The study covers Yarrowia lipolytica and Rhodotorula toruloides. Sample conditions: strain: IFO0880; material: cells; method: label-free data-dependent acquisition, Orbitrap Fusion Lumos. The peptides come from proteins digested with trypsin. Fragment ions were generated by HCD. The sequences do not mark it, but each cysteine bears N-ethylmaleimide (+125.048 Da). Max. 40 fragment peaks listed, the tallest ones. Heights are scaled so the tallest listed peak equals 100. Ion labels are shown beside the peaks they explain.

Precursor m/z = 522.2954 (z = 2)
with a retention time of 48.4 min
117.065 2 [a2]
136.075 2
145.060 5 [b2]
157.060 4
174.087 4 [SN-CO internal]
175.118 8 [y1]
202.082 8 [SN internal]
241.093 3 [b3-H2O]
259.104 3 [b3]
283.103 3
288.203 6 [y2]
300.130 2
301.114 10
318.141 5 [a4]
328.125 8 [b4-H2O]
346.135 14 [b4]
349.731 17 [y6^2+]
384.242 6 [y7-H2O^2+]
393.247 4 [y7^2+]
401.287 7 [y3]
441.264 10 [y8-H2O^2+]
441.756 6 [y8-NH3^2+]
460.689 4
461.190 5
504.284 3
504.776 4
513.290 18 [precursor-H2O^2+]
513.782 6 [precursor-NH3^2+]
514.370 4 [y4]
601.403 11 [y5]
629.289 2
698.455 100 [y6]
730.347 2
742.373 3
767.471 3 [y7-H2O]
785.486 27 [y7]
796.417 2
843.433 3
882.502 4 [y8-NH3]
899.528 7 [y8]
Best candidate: GSNSPSLLLR, confident, 99%
PTMs: none
Formula: C44H78N14O15
Monoisotopic mass: 1042.5771 Da
Bonds covered: 8 of 9
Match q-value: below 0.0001
Neutral mass: 1042.576 Da
Residues whose order the peaks leave open: G1-S2